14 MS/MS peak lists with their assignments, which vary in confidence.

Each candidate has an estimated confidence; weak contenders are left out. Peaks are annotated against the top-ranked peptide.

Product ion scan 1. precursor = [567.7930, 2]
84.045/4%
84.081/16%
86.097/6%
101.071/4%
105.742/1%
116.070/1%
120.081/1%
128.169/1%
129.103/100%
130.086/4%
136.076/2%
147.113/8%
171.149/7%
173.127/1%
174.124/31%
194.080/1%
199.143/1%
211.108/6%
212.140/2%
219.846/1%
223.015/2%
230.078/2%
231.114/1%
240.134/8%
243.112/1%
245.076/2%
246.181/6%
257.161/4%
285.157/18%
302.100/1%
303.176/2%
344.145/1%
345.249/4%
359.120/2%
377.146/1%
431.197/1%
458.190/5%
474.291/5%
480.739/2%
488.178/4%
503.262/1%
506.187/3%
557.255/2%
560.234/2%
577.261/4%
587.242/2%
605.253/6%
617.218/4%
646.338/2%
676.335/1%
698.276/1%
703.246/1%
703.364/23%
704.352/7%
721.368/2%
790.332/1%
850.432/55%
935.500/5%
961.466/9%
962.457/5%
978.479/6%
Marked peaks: -
Likeliest peptide: none found

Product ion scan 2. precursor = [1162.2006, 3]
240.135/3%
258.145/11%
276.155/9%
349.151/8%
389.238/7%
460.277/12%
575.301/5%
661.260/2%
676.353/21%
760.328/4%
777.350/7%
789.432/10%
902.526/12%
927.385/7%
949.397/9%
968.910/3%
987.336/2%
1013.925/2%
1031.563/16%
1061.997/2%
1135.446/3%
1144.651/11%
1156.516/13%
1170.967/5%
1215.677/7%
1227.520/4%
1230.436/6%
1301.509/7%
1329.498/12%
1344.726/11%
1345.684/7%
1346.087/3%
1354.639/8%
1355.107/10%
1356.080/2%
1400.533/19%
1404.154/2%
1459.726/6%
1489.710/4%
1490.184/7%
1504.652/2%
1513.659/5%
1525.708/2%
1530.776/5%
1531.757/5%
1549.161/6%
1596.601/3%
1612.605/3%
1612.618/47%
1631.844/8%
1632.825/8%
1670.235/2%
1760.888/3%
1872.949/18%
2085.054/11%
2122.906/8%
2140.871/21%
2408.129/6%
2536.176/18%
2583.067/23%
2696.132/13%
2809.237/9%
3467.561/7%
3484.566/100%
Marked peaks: y2+ +EK (276.155), y3+ +I (389.238), y4+ +A (460.277), y5+ +D (575.301), y6+ +T (676.353), y7+ +I (789.432), y8+ +L (902.526), y9+ +E (1031.563), y10+ +L (1144.651), y11+ +A (1215.677), y12+ +E (1344.726), y13+ +D (1459.726), y14+ +A (1530.776), y15+ +T (1631.844), y17+ +IQ (1872.949), y19+ +PD (2085.054), y24+ (2536.176), y26++ +GD (1354.639), y27++ +V (1404.154), y29++ +GN (1489.710), b3+ +YGQ (349.151), b8+ (777.350), b10+ +GD (949.397), b13+ +E[Cation:Ca]GG (1230.436), b14+ +V (1329.498), b15+ +A (1400.533), b17+ +PD (1612.618), b22+ (2140.871), b26+ (2583.067), b27+ +L (2696.132), b28+ +I (2809.237), y2-H2O+ (258.145), y26-NH3++ (1346.087), b7-NH3+ (661.260), b8-NH3+ (760.328), a14+ (1301.509), parent-NH3+++ (1156.516), parent+ (3484.566)
Likeliest peptide: YGQSAGNVGDEGGVAPDIQTADEALELITDAIEK with a calcium ion in place of two protons (+37.947 Da); the site is not settled, probable, 90%
Source protein: Enolase (BJF96_g7533, A0A2J8FR21)
Organism: Verticillium dahliae

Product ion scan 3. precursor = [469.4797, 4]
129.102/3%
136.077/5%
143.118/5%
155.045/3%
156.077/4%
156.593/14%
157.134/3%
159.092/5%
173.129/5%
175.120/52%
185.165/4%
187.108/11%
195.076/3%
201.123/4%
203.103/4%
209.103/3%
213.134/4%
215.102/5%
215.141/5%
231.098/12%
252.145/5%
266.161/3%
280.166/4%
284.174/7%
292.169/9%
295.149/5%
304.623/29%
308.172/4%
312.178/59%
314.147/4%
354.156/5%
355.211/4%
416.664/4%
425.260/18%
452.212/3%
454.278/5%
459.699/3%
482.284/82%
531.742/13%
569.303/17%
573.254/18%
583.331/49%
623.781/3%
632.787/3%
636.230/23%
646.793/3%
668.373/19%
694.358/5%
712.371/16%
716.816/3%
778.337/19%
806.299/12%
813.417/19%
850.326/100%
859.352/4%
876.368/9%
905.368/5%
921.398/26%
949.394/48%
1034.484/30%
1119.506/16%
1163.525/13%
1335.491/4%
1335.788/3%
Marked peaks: y1+ +R (175.120), y2+ +H (312.178), y2++ (156.593), y3+ +L (425.260), y3++ (213.134), y4+ +G (482.284), y5+ +T (583.331), y5++ (292.169), y6+ +E (712.371), y7+ +T (813.417), b6+ (636.230), b8+ +VD (850.326), b9+ +V (949.394), b11+ +LT (1163.525), y2-NH3+ (295.149), y6-H2O+ (694.358), b2-NH3+ (155.045), b5-NH3+ (452.212), internal TV-CO (173.129), internal VD-CO (187.108), internal TV (201.123), internal TE-CO (203.103), internal VD (215.102), internal LT (215.141), internal TE (231.098), internal GLH (308.172)
Likeliest peptide: GNPTVEVDVLTETGLHR with a potassium ion in place of a proton (+37.956 Da) (unlocalised), probable, 90%
Source protein: Enolase (BJF96_g7533, A0A2J8FR21)
Organism: Verticillium dahliae

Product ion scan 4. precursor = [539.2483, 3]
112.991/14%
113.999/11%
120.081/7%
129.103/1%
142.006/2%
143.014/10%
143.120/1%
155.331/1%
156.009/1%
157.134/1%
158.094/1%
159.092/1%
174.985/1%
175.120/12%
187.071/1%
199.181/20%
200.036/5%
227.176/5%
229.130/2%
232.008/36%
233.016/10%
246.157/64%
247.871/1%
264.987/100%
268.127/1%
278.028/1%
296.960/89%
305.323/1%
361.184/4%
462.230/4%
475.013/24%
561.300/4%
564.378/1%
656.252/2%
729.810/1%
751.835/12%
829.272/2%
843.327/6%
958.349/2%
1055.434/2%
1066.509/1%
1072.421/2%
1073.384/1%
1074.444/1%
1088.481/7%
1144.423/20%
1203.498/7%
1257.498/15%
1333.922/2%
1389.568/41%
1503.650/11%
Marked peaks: y1+ +R (175.120), y2+ +A (246.157), y3+ +D (361.184), y4+ +T (462.230), y5+ +V (561.300), y9+ (1088.481), y10+ +D (1203.498), y12+ +AD (1389.568), y13++ +L (751.835), b2+ +IL (227.176), b9+ (1055.434), y1-NH3+ (158.094), y2-NH3+ (229.130), a2+ (199.181), Imm-F (120.081), Imm-W (159.092)
Likeliest peptide: ILADDFGWDVTDAR with a sodium ion in place of a proton (+21.982 Da); the site is not settled, probable, 90%
Source protein: Elongation factor 2 (BJF96_g2398, A0A2J8CTE7)
Organism: Verticillium dahliae

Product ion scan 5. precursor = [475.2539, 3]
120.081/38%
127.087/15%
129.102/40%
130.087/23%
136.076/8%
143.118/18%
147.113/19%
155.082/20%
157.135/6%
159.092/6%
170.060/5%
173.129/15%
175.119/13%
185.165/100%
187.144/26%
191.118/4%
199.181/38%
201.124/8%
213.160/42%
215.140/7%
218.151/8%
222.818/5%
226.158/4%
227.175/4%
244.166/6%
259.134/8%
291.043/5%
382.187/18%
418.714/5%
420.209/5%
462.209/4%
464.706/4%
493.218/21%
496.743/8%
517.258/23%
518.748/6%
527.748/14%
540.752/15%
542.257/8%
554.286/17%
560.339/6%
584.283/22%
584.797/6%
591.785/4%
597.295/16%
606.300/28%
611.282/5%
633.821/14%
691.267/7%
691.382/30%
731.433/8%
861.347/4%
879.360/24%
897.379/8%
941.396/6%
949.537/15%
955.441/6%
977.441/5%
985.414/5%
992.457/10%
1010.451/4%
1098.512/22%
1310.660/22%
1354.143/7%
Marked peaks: y1+ +K (147.113), y2+ +A (218.151), y6+ (560.339), y10++ (464.706), y11+ +G (985.414), y11++ (493.218), y12+ +I (1098.512), y13++ +I (606.300), y14+ +V (1310.660), b2+ +IV (213.160), y1-H2O+ (129.102), y1-NH3+ (130.087), y2-NH3+ (201.124), y12-H2O++ (540.752), y13-H2O++ (597.295), a2+ (185.165)
Likeliest peptide: IVIIGGGDTATVAAK + a calcium ion in place of two protons (+37.947 Da) (site open), probable, 90%

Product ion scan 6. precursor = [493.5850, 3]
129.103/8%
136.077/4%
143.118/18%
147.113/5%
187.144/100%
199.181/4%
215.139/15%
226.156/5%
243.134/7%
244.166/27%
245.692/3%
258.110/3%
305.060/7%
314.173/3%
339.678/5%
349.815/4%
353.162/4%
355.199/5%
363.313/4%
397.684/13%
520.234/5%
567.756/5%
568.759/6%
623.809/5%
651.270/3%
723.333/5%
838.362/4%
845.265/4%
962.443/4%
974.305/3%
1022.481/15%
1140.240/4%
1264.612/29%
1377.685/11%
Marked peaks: y1+ +K (147.113), y2+ +P (244.166), y6+ (723.333), y7+ +D (838.362), y9+ +AI (1022.481), y11+ +LE (1264.612), y12+ +L (1377.685), b2+ +TL (215.139), y1-H2O+ (129.103), y2-H2O+ (226.156), y3-NH3+ (355.199), y10-NH3++ (567.756), y11-H2O++ (623.809), a2+ (187.144), internal LE (243.134), internal LEA (314.173)
Likeliest peptide: TLLEAIDAIEQPK + a calcium ion in place of two protons (+37.947 Da) (site open), probable, 90%

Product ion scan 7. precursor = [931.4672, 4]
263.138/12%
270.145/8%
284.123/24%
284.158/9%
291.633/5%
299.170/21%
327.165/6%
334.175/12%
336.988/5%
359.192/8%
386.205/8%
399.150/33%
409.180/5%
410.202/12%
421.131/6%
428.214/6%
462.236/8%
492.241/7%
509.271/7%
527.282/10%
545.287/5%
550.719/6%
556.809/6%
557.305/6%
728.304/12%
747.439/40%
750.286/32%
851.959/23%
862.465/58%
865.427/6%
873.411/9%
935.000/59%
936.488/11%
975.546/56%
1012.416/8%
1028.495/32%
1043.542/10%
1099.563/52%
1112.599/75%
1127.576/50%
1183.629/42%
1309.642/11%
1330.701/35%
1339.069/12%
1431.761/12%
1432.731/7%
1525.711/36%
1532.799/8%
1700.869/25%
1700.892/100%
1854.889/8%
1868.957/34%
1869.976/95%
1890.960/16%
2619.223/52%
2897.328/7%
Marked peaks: y7+ (747.439), y8+ +D (862.465), y9+ +L (975.546), y10+ +H (1112.599), y10++ (556.809), y11+ +A (1183.629), y12+ +F (1330.701), y13+ +T (1431.761), y14+ +T (1532.799), y16+ +PA (1700.892), y18+ +PA (1868.957), y18++ (935.000), y21++ +LTD (1099.563), y25++ (1309.642), y25+++ (873.411), b4+ (359.192), b6+ +SV (545.287), b15+ (1525.711), b18+ +LTD (1854.889), b5-H2O+ (428.214), b6-H2O+ (527.282), internal VY (263.138), internal PAT (270.145), internal DPA (284.123), internal VQA (299.170), internal AVY (334.175), internal SVQA (386.205), internal PAD[Cation:Na]D (421.131), internal QAVY (462.236)
Likeliest peptide: GSITSVQAVYVPADDLTDPAPATTFAHLDATTVLSR and a sodium ion in place of a proton (+21.982 Da), position not fixed by the fragments, possible, 40%; alternatively anything else, possible, 60%

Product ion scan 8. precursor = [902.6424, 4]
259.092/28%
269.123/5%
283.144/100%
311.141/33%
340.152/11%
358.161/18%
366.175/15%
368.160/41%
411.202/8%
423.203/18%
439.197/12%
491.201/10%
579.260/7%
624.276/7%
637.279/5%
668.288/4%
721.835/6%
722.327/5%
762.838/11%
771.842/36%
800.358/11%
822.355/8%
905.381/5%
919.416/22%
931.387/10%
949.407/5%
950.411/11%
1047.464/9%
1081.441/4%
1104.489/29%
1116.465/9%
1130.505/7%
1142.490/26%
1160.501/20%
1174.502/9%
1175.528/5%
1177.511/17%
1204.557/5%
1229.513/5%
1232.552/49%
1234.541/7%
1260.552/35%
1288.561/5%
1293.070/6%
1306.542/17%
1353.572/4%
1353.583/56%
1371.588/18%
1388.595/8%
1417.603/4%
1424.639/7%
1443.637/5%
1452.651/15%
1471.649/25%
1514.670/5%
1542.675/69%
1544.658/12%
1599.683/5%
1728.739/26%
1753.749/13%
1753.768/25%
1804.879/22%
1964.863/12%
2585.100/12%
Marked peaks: -
Likeliest peptide: no confident match

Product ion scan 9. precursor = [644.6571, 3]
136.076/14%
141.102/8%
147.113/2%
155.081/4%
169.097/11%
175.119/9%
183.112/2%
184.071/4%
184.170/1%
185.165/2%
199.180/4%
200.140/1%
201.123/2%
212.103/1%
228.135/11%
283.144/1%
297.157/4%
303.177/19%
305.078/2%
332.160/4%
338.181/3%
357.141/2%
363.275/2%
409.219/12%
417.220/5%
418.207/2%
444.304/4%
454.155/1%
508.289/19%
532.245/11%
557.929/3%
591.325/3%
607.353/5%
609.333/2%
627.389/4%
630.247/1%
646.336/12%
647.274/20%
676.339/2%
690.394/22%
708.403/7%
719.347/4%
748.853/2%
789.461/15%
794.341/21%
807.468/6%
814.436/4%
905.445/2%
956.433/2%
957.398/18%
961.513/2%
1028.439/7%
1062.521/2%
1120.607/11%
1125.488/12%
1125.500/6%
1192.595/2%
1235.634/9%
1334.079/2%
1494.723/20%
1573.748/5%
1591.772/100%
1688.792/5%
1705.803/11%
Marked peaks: y1+ +R (175.119), y2+ +Q (303.177), y3+ +N (417.220), y4+ +D (532.245), y5+ +N[Deamidated] (647.274), y6+ +F (794.341), y7+ +Y (957.398), y8+ +A (1028.439), y9+ +P (1125.500), b2+ +VT (201.123), b3+ +H (338.181), b4+ +A (409.219), b5+ +V (508.289), b6+ +V (607.353), b7+ +T (708.403), b8+ +V (807.468), y5-NH3+ (630.247), b2-H2O+ (183.112), b7-H2O+ (690.394), b8-H2O+ (789.461), b11-H2O+ (1120.607), internal PA-CO (141.102), internal PA (169.097), internal PAY (332.160), Imm-Y (136.076)
Likeliest peptide: VTHAVVTVPAYFN[Deamidated]DNQR, probable, 90%; alternatively VTHAVVTVPAYFNDN[Deamidated]QR, unlikely, 10%
Positional isomers that this scan does not fully resolve.
Error: -2.2 ppm
Intensity explained: 50%
Bond coverage: 15 of 16

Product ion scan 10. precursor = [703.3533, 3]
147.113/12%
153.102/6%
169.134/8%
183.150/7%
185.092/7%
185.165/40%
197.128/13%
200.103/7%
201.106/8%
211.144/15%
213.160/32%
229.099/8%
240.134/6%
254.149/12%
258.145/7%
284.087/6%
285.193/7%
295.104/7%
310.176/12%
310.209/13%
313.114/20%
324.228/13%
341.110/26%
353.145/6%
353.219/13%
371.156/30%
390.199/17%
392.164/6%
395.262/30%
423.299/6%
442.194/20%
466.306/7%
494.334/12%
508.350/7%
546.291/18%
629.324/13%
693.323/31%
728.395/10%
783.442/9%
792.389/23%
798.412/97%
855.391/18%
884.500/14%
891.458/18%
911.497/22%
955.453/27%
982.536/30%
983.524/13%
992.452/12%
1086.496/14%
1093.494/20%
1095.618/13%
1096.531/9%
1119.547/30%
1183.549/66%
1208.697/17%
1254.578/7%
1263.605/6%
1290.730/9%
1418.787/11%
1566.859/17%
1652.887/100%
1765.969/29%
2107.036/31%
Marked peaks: y1+ +K (147.113), y3+ +NE (390.199), y5+ +GV (546.291), y6+ +M[Oxidation] (693.323), y7+ +V (792.389), y8+ +Y (955.453), y9+ +M (1086.496), y10+ +P (1183.549), y11+ +A (1254.578), b2+ +VI (213.160), y2-H2O+ (258.145), y6-CH4SO+ (629.324), y7-CH4SO+ (728.395), y8-CH4SO+ (891.458), y10-CH4SO+ (1119.547), b4-H2O+ (395.262), b5-H2O+ (466.306), a2+ (185.165), internal PSAD (371.156), internal PMY (392.164), internal PSADA (442.194)
Likeliest peptide: VIISAPSADAPMYVM[Oxidation]GVNEK, confident, 99%
Error: +2.4 ppm
Intensity explained: 39%
Bond coverage: 10 of 19

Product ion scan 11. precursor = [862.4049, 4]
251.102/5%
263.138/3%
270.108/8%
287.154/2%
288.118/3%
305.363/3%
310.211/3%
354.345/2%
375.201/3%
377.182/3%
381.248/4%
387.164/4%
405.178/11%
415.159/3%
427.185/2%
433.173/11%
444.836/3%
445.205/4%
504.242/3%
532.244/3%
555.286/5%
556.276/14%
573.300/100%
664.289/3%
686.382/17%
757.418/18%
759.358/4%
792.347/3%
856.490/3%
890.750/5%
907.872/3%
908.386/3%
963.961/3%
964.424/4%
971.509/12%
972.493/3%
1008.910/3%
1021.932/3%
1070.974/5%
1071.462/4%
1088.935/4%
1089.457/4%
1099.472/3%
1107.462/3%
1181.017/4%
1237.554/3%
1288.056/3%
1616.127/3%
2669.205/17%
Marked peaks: y3+ +NNK (375.201), y5+ +PT (573.300), y5++ (287.154), y6+ +I (686.382), y7+ +A (757.418), y8+ +V (856.490), y9+ +D (971.509), y19++ (1088.935), y21++ +AL (1181.017), y22++ +I (1237.554), b3+ +EAS (288.118), b6+ +YVN (664.289), y5-H2O+ (555.286), y5-NH3+ (556.276), b3-H2O+ (270.108), b4-H2O+ (433.173), b5-H2O+ (532.244), b7-H2O+ (759.358), internal SY (251.102), internal YV (263.138), internal IPV (310.211), internal YVN (377.182), internal PVIA (381.248)
Likeliest peptide: EASYVNIPVIALC[Carbamidomethyl]DTDSPTEYVDVAIPTNNK with a calcium ion in place of two protons (+37.947 Da); the site is not settled, possible, 40%; alternatively anything else, possible, 60%

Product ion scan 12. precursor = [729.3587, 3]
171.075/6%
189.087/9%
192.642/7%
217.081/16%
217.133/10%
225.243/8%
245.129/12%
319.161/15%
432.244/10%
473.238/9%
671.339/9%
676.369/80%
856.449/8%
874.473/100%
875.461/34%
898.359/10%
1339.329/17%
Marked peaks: y3+ +DGK (319.161), y4+ +L (432.244), y6+ +PF (676.369), y8+ +PT (874.473), b2+ +DT (217.081), b8+ (898.359), y8-H2O+ (856.449), a2+ (189.087), internal PF-CO (217.133), internal PF (245.129), internal PFLD (473.238), internal PTPFLD (671.339)
Likeliest peptide: DTN[Deamidated]GSQFFITTVPTPFLDGK, probable, 90%
Error: -1.7 ppm
Intensity explained: 80%
Bond coverage: 6 of 19

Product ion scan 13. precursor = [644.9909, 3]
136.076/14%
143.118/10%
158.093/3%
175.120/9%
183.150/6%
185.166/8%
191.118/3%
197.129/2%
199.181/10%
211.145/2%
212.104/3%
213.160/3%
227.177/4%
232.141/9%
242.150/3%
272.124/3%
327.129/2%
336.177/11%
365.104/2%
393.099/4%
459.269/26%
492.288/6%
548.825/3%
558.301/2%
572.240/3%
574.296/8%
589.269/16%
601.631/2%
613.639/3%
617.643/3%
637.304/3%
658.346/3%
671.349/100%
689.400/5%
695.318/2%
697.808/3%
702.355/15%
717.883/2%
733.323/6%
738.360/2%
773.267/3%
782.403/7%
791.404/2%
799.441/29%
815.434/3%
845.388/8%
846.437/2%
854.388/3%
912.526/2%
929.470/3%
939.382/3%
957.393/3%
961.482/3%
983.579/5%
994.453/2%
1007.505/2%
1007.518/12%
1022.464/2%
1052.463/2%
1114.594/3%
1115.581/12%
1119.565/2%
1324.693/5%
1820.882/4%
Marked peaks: y7+ (637.304), y8+ +T (738.360), y14++ (697.808), y15++ +A (733.323), b2+ +LL (227.177), b9+ (961.482), y17-NH3++ (845.388), a2+ (199.181), Imm-Y (136.076)
Likeliest peptide: LLQLAGVEDAYTSSAGSTK with a sodium ion in place of a proton (+21.982 Da) (unlocalised), possible, 40%; alternatively anything else, possible, 60%

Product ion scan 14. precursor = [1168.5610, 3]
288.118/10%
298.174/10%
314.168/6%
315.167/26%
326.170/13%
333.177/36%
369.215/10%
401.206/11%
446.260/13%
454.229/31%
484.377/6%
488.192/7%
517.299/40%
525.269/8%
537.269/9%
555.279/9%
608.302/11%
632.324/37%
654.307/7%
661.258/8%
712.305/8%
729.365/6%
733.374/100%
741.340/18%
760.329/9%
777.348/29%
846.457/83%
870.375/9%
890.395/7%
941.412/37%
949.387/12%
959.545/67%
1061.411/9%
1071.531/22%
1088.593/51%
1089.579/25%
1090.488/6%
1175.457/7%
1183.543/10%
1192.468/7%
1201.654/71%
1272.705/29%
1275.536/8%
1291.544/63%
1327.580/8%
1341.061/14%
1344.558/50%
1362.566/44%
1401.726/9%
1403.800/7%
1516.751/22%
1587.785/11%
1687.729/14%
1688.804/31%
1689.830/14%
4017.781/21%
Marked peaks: y2+ +E[Carbamidomethyl]K (333.177), y3+ +I (446.260), y4+ +A (517.299), y5+ +D (632.324), y6+ +T (733.374), y7+ +I (846.457), y8+ +L (959.545), y9+ +E (1088.593), y10+ +L (1201.654), y11+ +A (1272.705), y12+ +E (1401.726), y13+ +D (1516.751), y14+ +A (1587.785), y19++ (1071.531), b8+ (777.348), b10+ +GD (949.387), b13+ +EGG (1192.468), b14+ +V (1291.544), b15+ +A (1362.566), b18+ +PDI (1687.729), y2-H2O+ (315.167), b7-NH3+ (661.258), b8-NH3+ (760.329), b11-NH3+ (1061.411), b13-NH3+ (1175.457), b15-H2O+ (1344.558), internal TAD (288.118), internal EAL (314.168), internal PDI (326.170), internal PDIQ (454.229)
Likeliest peptide: YGQSAGNVGDEGGVAPDIQTADEALELITDAIE[Carbamidomethyl]K, likely, 65%; alternatively YGQSAGNVGDEGGVAPDIQTADEALELITDAIEK[Carbamidomethyl], unlikely, 10%; alternatively anything else, unlikely, 25%
Positional isomers that this scan does not fully resolve.

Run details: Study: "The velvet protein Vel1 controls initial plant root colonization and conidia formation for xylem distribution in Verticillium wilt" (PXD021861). This sample is of Verticillium dahliae JR2 origin. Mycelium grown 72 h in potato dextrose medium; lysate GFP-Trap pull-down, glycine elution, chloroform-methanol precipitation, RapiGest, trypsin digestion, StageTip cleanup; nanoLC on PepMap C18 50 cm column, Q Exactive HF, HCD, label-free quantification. Enzyme used for proteolysis: trypsin. Mass spectrometer used: Q Exactive HF. The peak lists were processed by MaxQuant, which moves fragments of known charge to their 1+ m/z.